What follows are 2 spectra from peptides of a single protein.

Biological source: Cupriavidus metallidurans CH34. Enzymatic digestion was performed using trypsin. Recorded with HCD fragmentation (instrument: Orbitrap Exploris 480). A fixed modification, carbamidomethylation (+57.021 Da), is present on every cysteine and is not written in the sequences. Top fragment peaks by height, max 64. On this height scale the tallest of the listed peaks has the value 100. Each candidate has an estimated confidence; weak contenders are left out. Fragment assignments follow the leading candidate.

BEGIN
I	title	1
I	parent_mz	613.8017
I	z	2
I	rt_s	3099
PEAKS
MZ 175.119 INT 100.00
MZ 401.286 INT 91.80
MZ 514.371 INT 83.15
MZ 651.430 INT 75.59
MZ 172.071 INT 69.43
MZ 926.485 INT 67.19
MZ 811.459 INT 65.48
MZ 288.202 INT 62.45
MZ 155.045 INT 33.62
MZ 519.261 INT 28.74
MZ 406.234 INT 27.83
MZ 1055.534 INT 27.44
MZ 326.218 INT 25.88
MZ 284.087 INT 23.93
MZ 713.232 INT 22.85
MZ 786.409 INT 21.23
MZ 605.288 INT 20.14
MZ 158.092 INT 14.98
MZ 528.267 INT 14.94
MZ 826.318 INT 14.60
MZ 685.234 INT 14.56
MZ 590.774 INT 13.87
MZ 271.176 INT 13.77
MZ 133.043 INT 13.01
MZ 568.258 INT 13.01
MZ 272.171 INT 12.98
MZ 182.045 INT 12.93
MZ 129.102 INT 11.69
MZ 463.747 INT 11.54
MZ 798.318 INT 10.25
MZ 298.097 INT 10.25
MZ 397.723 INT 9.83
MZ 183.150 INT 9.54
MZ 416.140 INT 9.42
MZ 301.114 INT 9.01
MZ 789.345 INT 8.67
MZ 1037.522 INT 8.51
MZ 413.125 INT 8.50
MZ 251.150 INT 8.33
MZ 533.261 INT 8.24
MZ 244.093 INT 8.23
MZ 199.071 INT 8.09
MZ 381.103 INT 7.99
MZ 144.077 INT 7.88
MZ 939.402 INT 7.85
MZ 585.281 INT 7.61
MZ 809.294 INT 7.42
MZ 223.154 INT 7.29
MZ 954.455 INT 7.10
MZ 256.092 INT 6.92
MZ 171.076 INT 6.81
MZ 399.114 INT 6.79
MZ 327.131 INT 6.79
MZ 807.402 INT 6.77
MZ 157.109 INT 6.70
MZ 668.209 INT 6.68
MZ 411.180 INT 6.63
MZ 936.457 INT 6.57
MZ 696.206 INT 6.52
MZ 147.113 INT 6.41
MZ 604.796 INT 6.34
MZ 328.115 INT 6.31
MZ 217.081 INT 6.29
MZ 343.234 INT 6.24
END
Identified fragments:
* 175.119 = y1
* 401.286 = y3
* 514.371 = y4
* 651.430 = y5
* 172.071 = b2
* 926.485 = y7
* 811.459 = y6
* 288.202 = y2
* 155.045 = b2-NH3
* 519.261 = y8-H2O++
* 406.234 = y6++
* 1055.534 = y8
* 326.218 = y5++
* 284.087 = b3-NH3
* 713.232 = b6
* 605.288 = precursor-NH3++
* 158.092 = y1-NH3
* 528.267 = y8++
* 826.318 = b7
* 685.234 = a6
* 271.176 = y2-NH3
* 133.043 = immonium C(cam)
* 463.747 = y7++
* 798.318 = a7
* 298.097 = int CH
* 397.723 = y6-NH3++
* 416.140 = b4
* 301.114 = b3
* 1037.522 = y8-H2O
* 413.125 = int DCH
* 251.150 = int HI
* 244.093 = int NE
* 144.077 = a2
* 939.402 = b8
* 809.294 = b7-NH3
* 223.154 = int HI-CO
* 399.114 = b4-NH3
* 157.109 = y1-H2O
* 411.180 = int CHI
* 696.206 = b6-NH3
* 604.796 = precursor-H2O++
Peptide call: GNEDCHIILR
ID confidence: 99%
Alternatives: none

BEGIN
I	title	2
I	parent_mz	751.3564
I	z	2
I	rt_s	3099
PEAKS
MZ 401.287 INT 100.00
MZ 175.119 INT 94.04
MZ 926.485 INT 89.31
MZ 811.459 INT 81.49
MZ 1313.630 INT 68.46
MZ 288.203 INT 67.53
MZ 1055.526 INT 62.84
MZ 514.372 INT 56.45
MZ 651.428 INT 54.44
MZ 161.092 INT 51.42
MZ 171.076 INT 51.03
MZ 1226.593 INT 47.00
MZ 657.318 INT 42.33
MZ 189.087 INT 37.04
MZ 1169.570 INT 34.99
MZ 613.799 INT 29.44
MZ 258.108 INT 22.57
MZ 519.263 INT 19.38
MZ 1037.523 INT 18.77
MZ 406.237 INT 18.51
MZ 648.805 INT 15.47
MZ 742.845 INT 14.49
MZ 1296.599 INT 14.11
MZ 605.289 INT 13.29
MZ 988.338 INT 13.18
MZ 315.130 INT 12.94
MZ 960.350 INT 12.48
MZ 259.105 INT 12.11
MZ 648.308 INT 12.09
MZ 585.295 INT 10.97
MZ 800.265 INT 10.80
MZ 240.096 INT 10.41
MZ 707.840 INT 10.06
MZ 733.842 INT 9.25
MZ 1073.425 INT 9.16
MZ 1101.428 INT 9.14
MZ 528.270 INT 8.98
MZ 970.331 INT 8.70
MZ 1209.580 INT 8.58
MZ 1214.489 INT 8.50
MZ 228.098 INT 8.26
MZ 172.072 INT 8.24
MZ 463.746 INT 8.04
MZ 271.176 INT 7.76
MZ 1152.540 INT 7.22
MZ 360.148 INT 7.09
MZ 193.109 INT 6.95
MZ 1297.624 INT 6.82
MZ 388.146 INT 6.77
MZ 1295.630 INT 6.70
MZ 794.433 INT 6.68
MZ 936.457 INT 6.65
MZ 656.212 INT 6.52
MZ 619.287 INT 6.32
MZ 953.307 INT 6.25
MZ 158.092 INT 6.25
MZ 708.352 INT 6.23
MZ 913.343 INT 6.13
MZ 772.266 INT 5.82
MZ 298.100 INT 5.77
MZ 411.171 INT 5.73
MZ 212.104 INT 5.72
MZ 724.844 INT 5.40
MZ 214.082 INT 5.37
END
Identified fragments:
* 401.287 = y3
* 175.119 = y1
* 926.485 = y7
* 811.459 = y6
* 1313.630 = y11
* 288.203 = y2
* 1055.526 = y8
* 514.372 = y4
* 651.428 = y5
* 161.092 = a2
* 171.076 = b2-H2O
* 1226.593 = y10
* 657.318 = y11++
* 189.087 = b2
* 1169.570 = y9
* 613.799 = y10++
* 258.108 = b3-H2O
* 519.263 = y8-H2O++
* 1037.523 = y8-H2O
* 406.237 = y6++
* 648.805 = y11-NH3++
* 742.845 = precursor-NH3++
* 1296.599 = y11-NH3
* 605.289 = y10-NH3++
* 988.338 = b9
* 315.130 = b4-H2O
* 960.350 = a9
* 259.105 = int SGN
* 648.308 = y11-H2O++
* 585.295 = y9++
* 707.840 = y12++
* 1073.425 = a10
* 1101.428 = b10
* 528.270 = y8++
* 970.331 = b9-H2O
* 1209.580 = y10-NH3
* 172.072 = int GN
* 463.746 = y7++
* 271.176 = y2-NH3
* 1152.540 = y9-NH3
* 360.148 = int TSGN
* 388.146 = int SGNE
* 1295.630 = y11-H2O
* 794.433 = y6-NH3
* 158.092 = y1-NH3
Peptide call: STSGNEDCHIILR
ID confidence: 99%
Alternatives: none

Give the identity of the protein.
Phospho-2-dehydro-3-deoxyheptonate aldolase (aroG, Q1LPQ1).

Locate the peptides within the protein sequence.
STSGNEDCHIILR (222-234), GNEDCHIILR (225-234).

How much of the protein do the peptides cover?
13 of 359 amino acid residues (4%).